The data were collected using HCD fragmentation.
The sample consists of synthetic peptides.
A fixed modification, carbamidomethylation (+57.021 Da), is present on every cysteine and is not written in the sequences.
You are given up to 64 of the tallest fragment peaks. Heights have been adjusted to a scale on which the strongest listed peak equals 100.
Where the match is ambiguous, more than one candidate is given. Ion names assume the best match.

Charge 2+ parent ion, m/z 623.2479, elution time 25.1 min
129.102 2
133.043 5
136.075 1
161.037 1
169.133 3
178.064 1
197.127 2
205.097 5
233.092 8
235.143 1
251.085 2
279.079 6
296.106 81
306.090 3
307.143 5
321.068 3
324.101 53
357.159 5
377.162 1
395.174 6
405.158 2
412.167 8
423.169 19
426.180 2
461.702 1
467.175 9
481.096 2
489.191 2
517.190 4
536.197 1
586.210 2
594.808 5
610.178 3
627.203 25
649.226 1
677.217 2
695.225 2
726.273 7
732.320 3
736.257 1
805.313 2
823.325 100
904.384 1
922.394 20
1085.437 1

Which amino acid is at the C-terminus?
K = lysine.

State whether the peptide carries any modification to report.
Nope.

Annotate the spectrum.
307.143  y2 +CK
467.175  y3 +C
627.203  y4 +C
726.273  y5 +V
823.325  y6 +P
412.167  y6++
922.394  y7 +V
461.702  y7++
324.101  b2 +CY
423.169  b3 +V
129.102  y1-H2O
610.178  y4-NH3
306.090  b2-H2O
405.158  b3-H2O
133.043  a1
296.106  a2
395.174  a3
169.133  internal VP-CO
197.127  internal VP
321.068  internal CC
357.159  internal PVC
481.096  internal CCC
517.190  internal PVCC
677.217  internal PVCCC
136.075  immonium Y

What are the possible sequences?
1. CYVPVCCCK (0.99)

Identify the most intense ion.
m/z 823.325 is identified as y6, representing the last 6 residues (PVCCCK), charge 1+.

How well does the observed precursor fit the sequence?
With a calculated m/z of 623.2478, the error comes to +0.2 ppm.

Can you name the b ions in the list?
b2 and b3.